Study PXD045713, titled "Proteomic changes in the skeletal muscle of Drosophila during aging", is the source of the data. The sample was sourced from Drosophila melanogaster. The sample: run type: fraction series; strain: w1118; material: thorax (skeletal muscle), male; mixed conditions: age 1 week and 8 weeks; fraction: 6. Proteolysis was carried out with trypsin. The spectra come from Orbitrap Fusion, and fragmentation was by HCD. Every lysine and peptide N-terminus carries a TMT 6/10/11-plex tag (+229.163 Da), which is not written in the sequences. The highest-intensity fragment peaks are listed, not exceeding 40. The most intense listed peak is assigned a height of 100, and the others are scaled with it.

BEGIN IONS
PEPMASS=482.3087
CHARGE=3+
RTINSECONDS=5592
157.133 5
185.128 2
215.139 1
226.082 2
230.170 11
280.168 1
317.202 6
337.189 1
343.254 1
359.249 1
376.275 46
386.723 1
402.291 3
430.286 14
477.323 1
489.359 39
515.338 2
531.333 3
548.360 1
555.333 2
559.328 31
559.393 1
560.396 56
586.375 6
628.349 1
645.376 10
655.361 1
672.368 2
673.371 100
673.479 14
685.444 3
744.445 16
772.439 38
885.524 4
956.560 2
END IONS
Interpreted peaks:
* 673.371 = b4
* 560.396 = y3
* 376.275 = y1
* 489.359 = y2
* 772.439 = b5
* 559.328 = b3
* 744.445 = a5
* 430.286 = b2
* 673.479 = y4
* 230.170 = intact tag
* 645.376 = a4
* 317.202 = b1
* 157.133 = int(LA-CO)
* 885.524 = b6
* 531.333 = a3
* 402.291 = a2
* 185.128 = int(LA)
* 956.560 = b7
* 655.361 = b4-H2O
* 359.249 = y1-NH3
Rank 1: SLENVLAIK (0.99)
Elemental formula: C60[13C]8H119N13[15N]2O18
Matched intensity: 94%
Organism: Drosophila melanogaster
Precursor neutral mass: 1443.904 Da